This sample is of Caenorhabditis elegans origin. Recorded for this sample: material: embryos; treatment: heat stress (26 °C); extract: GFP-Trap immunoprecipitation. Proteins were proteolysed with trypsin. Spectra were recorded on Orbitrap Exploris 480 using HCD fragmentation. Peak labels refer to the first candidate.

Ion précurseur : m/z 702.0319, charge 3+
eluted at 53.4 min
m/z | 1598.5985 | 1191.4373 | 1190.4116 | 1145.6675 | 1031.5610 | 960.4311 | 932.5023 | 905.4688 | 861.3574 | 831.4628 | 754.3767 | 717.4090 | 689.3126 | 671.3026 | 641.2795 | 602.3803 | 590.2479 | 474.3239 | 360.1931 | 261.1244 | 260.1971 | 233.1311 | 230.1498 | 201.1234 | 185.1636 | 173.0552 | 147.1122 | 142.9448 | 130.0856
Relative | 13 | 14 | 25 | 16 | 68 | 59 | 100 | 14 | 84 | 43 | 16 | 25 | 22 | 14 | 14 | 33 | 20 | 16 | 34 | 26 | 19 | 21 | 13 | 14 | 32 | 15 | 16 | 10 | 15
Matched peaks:
- 147.1122: y1 +K
- 260.1971: y2 +L
- 474.3239: y4 +TI
- 602.3803: y6 +GA
- 717.4090: y7 +D
- 831.4628: y8 +N
- 932.5023: y9 +T
- 1031.5610: y10 +V
- 261.1244: b2 +M[+15.9949]L
- 360.1931: b3 +V
- 590.2479: b5 +DD
- 689.3126: b6 +V
- 861.3574: b8 +GD
- 960.4311: b9 +V
- 130.0856: y1-NH3
- 671.3026: b6-H2O
- 233.1311: a2
- 173.0552: internal GD
- 201.1234: internal VT
Best match: M[+15.9949]LVDDVGDVIVTNDGATILK
Confidence: confident
Other possibilities: -
Chemical formula: C90H154N22O33S | Monoisotopic mass: 2103.0769 Da | Intensity explained: 79% | Bonds covered: 14 of 19 | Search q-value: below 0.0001 | Neutral mass: 2103.074 Da | Order not fixed by the main ion series: M1-L2, G7-D8, G15-A16, T17-I18